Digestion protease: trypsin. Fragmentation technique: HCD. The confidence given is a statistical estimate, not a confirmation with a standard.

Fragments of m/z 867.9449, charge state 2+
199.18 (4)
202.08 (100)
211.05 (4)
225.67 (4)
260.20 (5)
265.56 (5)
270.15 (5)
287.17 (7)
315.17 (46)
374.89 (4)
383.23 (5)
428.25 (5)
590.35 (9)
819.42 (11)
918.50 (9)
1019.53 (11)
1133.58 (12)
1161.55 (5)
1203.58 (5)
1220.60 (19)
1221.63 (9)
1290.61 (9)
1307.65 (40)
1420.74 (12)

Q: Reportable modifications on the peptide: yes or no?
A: No, none to report.

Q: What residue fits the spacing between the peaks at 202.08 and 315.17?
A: For a gap of 113.09, the match is leucine or isoleucine (L/I), with residue mass 113.08.

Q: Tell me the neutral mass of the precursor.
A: With 1.00728 as the proton mass, (m/z − 1.00728) × 2 = 1733.875 Da.

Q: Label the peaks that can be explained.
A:
ion	m/z
b2	202.08
y2	260.20
a3	287.17
b3	315.17
b4	428.25
y5	590.35
y7	819.42
y8	918.50
y9	1019.53
y10	1133.58
y11-17	1203.58
y11	1220.60
y12-17	1290.61
y12	1307.65
y13	1420.74

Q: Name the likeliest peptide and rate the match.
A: SNIISSNTVNDTTQIK
How sure: firm

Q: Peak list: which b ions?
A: b2, b3 and b4.

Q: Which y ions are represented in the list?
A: y2, y5, y7, y8, y9, y10, y11, y12 and y13.

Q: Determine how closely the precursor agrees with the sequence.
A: Error in ppm: -2.5 (calculated m/z 867.9471).

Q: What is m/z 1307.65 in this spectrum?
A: Assignment for m/z 1307.65: y12, i.e. the last 12 residues (SSNTVNDTTQIK), charge 1+.